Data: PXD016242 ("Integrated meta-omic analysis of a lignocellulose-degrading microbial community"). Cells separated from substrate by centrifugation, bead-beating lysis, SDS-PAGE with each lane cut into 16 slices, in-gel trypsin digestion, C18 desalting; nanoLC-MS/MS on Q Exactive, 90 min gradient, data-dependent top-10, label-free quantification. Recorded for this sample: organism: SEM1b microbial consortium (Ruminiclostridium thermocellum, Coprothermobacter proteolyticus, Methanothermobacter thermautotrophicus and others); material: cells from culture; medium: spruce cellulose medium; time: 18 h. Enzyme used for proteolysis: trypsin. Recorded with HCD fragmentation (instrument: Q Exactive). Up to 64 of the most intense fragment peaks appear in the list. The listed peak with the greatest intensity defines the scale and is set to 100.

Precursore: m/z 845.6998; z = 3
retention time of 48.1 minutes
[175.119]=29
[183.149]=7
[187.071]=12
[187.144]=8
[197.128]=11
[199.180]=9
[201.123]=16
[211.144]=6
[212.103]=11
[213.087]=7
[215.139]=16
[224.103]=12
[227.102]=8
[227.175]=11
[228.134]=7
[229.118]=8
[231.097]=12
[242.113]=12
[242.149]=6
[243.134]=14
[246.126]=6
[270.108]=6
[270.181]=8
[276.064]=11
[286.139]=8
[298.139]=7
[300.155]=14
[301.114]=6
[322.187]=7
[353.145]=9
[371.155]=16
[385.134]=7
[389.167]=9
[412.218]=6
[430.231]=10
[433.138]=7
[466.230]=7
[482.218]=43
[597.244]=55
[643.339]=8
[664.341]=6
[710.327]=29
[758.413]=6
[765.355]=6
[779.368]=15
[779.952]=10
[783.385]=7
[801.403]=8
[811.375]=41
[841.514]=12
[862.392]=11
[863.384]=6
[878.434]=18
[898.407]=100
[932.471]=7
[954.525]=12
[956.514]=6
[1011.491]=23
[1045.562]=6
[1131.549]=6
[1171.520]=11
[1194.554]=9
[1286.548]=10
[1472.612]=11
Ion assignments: 175.119 -> y_1 +R | 322.187 -> y_2 +F | 482.218 -> y_3 +C[+57.0215] | 597.244 -> y_4 +D | 710.327 -> y_5 +I | 811.375 -> y_6 +T | 898.407 -> y_7 +S | 1011.491 -> y_8 +L | 1171.520 -> y_9 +C[+57.0215] | 1286.548 -> y_10 +D | 1472.612 -> y_12 +GE | 389.167 -> b_4 | 801.403 -> b_8 | 242.113 -> b_3-H2O | 371.155 -> b_4-H2O | 783.385 -> b_8-H2O | 187.071 -> internal-EG | 187.144 -> internal-TI-CO | 197.128 -> internal-TI-H2O | 201.123 -> internal-LS | 213.087 -> internal-TE-H2O | 215.139 -> internal-TI | 229.118 -> internal-ID | 231.097 -> internal-TE | 243.134 -> internal-EI | 276.064 -> internal-DC[+57.0215] | 300.155 -> internal-IEG | 433.138 -> internal-MGED
Suggested sequence: GTTEIEGLMMGEDC[+57.0215]LSTIDC[+57.0215]FR (0.99)
Modified residues: carbamidomethylation on C14 and carbamidomethylation on C20; Mass error: -0.9 ppm; Organism: Acetivibrio thermocellus; Precursor neutral mass: 2534.078 Da; Residues whose order the peaks leave open: G1-E4, I5-L8, G11-E12